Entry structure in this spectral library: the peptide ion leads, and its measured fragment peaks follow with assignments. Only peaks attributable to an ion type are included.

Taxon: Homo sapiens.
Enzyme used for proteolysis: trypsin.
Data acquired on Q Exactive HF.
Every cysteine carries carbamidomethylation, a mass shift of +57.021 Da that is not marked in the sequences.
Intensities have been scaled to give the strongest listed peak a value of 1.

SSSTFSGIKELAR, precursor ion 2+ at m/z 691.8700
120.081 (0.22) <imm(F)>;
175.071 (0.20) <b2>;
175.119 (0.68) <y1>;
244.092 (0.28) <b3-H2O>;
292.131 (0.15) <FSG internal>;
345.140 (0.20) <b4-H2O>;
561.317 (0.20) <y10 2+>;
604.835 (0.29) <y11 2+>;
616.377 (0.19) <y5>;
786.478 (0.69) <y7>;
873.520 (1.00) <y8>;
1020.576 (0.20) <y9>;
1121.630 (0.20) <y10>
Assignment confidence: 0.99

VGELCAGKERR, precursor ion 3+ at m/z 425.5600
102.055 (0.12) <imm(E)>;
129.102 (0.66) <a2>;
157.097 (0.12) <b2>;
157.110 (0.06) <y1-H2O>;
175.120 (0.65) <y1>;
286.141 (0.07) <b3>;
430.216 (0.06) <y7-NH3 2+>;
438.727 (0.12) <y7 2+>;
495.269 (0.25) <y8 2+>;
559.794 (0.08) <y9 2+>;
579.788 (0.11) <y10-NH3 2+>;
588.302 (1.00) <y10 2+>
Assignment confidence: 0.99

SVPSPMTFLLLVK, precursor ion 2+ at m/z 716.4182
120.081 (0.32) <imm(F)>;
129.102 (0.32) <y1-H2O>;
130.086 (0.24) <y1-NH3>;
147.112 (0.33) <y1>;
157.097 (0.84) <PS-CO internal>;
159.112 (0.92) <a2>;
185.092 (0.95) <PS internal>;
187.108 (0.13) <b2>;
201.105 (0.33) <PM-CO internal>;
229.101 (0.26) <PM internal>;
246.182 (0.25) <y2>;
522.316 (0.25) <y9-H2O 2+>;
531.323 (0.80) <y9 2+>;
703.382 (0.27) <PMTFLL internal>;
833.549 (0.88) <y7>;
964.587 (0.28) <y8>;
1061.643 (1.00) <y9>
Assignment confidence: 0.99

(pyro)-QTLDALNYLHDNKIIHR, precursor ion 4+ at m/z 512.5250
110.072 (0.23) <imm(H)>;
136.076 (0.11) <imm(Y)>;
157.134 (0.47) <AL-CO internal>;
175.119 (0.48) <y1>;
185.093 (0.05) <a2>;
185.129 (0.10) <AL internal>;
199.181 (0.09) <II-CO internal>;
227.173 (0.05) <II internal>;
261.161 (0.37) <y4-NH3 2+>;
300.155 (0.06) <LDA internal>;
312.176 (0.08) <y2>;
425.260 (0.25) <y3>;
441.196 (0.09) <b4>;
516.787 (0.39) <y8 2+>;
538.351 (0.07) <y4>;
573.328 (0.23) <y9 2+>;
654.857 (0.08) <y10 2+>;
655.361 (0.10) <y10 2+ isotope>;
703.376 (0.07) <y11-NH3 2+>;
711.879 (0.48) <y11 2+>;
763.446 (1.00) <y6-NH3>;
768.430 (0.06) <y12 2+>;
768.927 (0.10) <y12 2+ isotope>;
803.954 (0.07) <y13 2+>;
1032.552 (0.11) <y8>
Assignment confidence: 0.99

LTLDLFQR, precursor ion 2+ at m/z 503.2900
175.119 (0.61) <y1>;
563.327 (0.53) <y4>;
678.352 (0.81) <y5>;
791.438 (1.00) <y6>
Assignment confidence: 0.99